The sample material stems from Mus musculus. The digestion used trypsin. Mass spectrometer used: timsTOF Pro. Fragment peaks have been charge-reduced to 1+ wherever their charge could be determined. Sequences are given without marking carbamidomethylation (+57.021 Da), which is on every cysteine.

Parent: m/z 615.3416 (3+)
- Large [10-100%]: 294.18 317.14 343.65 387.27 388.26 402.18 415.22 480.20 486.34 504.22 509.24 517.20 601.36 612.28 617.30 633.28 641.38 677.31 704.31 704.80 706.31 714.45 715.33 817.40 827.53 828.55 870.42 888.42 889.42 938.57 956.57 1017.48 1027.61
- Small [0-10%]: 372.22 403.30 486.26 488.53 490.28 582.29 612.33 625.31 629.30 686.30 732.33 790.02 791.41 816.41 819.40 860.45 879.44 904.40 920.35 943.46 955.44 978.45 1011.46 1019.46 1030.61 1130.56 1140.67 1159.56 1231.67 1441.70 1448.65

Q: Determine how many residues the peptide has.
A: It has 16 residues.

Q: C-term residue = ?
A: Arginine (R)

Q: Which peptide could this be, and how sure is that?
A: RSCQTALAEILDVLVR (prob. 99%)

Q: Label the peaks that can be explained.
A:
343.65  b6-H2O 2+
387.27  y3
486.34  y4
509.24  b9 2+
601.36  y5
633.28  b5
686.30  b6-H2O
704.31  b6
714.45  y6
817.40  b7
827.53  y7
870.42  b8-H2O
888.42  b8
938.57  y8-H2O
956.57  y8
1017.48  b9
1027.61  y9
1130.56  b10

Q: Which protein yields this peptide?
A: Isoleucine--tRNA ligase, mitochondrial (Iars2, Q8BIJ6), residues 817 to 832.

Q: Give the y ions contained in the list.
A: y3, y4, y5, y6, y7, y8 and y9.

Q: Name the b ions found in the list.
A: b5, b6, b7, b8, b9 and b10.

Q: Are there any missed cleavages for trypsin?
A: Cleavage was missed after R1, for a total of 1.